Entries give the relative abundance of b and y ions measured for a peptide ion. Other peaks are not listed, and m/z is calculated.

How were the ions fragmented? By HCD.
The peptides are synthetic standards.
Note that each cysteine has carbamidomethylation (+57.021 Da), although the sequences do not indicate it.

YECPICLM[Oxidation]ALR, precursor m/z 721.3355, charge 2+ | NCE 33
[175.119, 209](y1+) [288.203, 47](y2+) [293.113, 651](b2+) [359.240, 105](y3+)
[390.199, 35](y6++) [446.741, 47](y7++) [453.144, 337](b3+) [495.267, 395](y8++)
[506.276, 128](y4+) [575.282, 442](y9++) [619.360, 174](y5+) [779.390, 500](y6+)
[892.474, 198](y7+) [989.527, 1000](y8+) [1149.558, 267](y9+) [1278.600, 23](y10+)

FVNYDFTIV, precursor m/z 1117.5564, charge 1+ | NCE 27
[231.170, 93](y2+) [247.144, 196](b2+) [361.187, 907](b3+) [524.250, 351](b4+)
[639.277, 1000](b5+) [786.346, 577](b6+) [887.393, 804](b7+) [1000.477, 495](b8+)

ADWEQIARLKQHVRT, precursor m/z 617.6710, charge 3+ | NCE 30
[120.066, 154](y1+) [187.071, 154](b2+) [256.651, 22](y4++) [276.167, 22](y2+)
[373.151, 143](b3+) [375.235, 55](y3+) [384.727, 44](y6++) [485.741, 22](b8++)
[502.193, 88](b4+) [512.294, 143](y4+) [519.320, 99](y8++) [554.839, 352](y9++)
[606.330, 33](b10++) [611.381, 472](y10++) [630.252, 44](b5+) [640.353, 231](y5+)
[670.359, 55](b11++) [675.410, 1000](y11++) [738.889, 22](b12++) [739.931, 890](y12++)
[743.336, 22](b6+) [768.448, 44](y6+) [788.423, 33](b13++) [832.971, 593](y13++)
[881.532, 22](y7+) [890.484, 231](y14++) [970.474, 22](b8+) [1083.558, 22](b9+)
[1211.653, 22](b10+)

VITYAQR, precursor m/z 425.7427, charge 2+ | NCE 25
[175.119, 20](y1+) [213.160, 190](b2+) [303.178, 10](y2+) [314.207, 30](b3+)
[319.666, 30](y5++) [374.215, 70](y3+) [376.208, 10](y6++) [537.278, 130](y4+)
[638.326, 1000](y5+) [751.410, 70](y6+)

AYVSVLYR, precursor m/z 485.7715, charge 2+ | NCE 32
[175.119, 80](y1+) [235.108, 410](b2+) [334.176, 30](b3+) [338.182, 70](y2+)
[421.208, 10](b4+) [451.266, 170](y3+) [550.335, 180](y4+) [637.367, 1000](y5+)
[736.435, 860](y6+) [899.499, 40](y7+)

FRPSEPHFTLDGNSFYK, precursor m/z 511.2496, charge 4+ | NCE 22
[147.113, 143](y1+) [272.642, 143](y4++) [309.156, 71](b5++) [310.176, 428](y2+)
[415.688, 71](y7++) [443.219, 143](b11+++) [443.547, 143](y11+++) [457.245, 286](y3+)
[499.746, 143](b8++) [500.241, 71](b13+++) [529.251, 71](b14+++) [544.277, 571](y4+)
[550.270, 1000](b9++) [606.812, 571](b10++) [617.304, 214](b5+) [658.320, 143](y5+)
[664.325, 500](b11++) [664.817, 428](y11++) [692.836, 643](b12++) [715.341, 143](y6+)
[749.857, 286](b13++) [830.368, 143](y7+)

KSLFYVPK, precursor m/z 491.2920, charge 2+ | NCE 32
[147.113, 120](y1+) [216.134, 40](b2+) [244.166, 1000](y2+) [329.218, 30](b3+)
[343.234, 80](y3+) [476.287, 30](b4+) [506.297, 60](y4+) [639.350, 110](b5+)
[653.366, 90](y5+) [738.419, 210](b6+) [766.450, 110](y6+) [835.471, 30](b7+)
[853.482, 280](y7+)

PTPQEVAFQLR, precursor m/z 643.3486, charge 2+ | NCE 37
[175.119, 190](y1+) [199.108, 180](b2+) [288.203, 70](y2+) [416.262, 120](y3+)
[544.298, 220](y9++) [563.330, 240](y4+) [594.822, 10](y10++) [634.367, 590](y5+)
[733.436, 590](y6+) [862.478, 1000](y7+) [990.537, 460](y8+) [1087.589, 560](y9+)
[1188.637, 40](y10+)

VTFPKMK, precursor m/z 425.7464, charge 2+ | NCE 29
[147.113, 270](y1+) [201.123, 330](b2+) [252.154, 30](y4++) [278.153, 190](y2+)
[325.688, 150](y5++) [376.212, 50](y6++) [406.248, 120](y3+) [503.301, 1000](y4+)
[650.369, 600](y5+) [751.417, 490](y6+)

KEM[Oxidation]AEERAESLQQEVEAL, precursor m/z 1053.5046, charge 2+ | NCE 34
[132.102, 240](y1+) [203.139, 170](y2+) [258.145, 80](b2+) [332.182, 40](y3+)
[405.180, 90](b3+) [431.250, 20](y4+) [476.217, 20](b4+) [545.745, 50](b9++)
[589.261, 80](b10++) [605.260, 80](b5+) [645.803, 160](b11++) [686.857, 80](y12++)
[709.833, 520](b12++) [773.862, 590](b13++) [838.383, 1000](b14++) [887.917, 300](b15++)
[890.404, 50](b7+) [952.439, 230](b16++) [961.441, 50](b8+) [987.957, 100](b17++)
[1090.483, 110](b9+) [1177.515, 60](b10+) [1290.599, 140](b11+) [1418.658, 100](b12+)

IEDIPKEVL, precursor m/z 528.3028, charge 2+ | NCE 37
[132.102, 240](y1+) [231.170, 50](y2+) [243.134, 490](b2+) [293.184, 10](y5++)
[358.161, 760](b3+) [360.213, 30](y3+) [471.245, 20](b4+) [488.308, 150](y4+)
[585.361, 1000](y5+) [696.393, 10](b6+) [698.445, 90](y6+) [813.472, 40](y7+)
[825.435, 80](b7+) [924.504, 50](b8+) [942.514, 40](y8+)

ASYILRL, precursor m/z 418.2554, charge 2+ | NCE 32
[132.102, 50](y1+) [159.076, 180](b2+) [288.203, 210](y2+) [401.287, 910](y3+)
[514.371, 1000](y4+) [677.434, 770](y5+) [764.466, 290](y6+)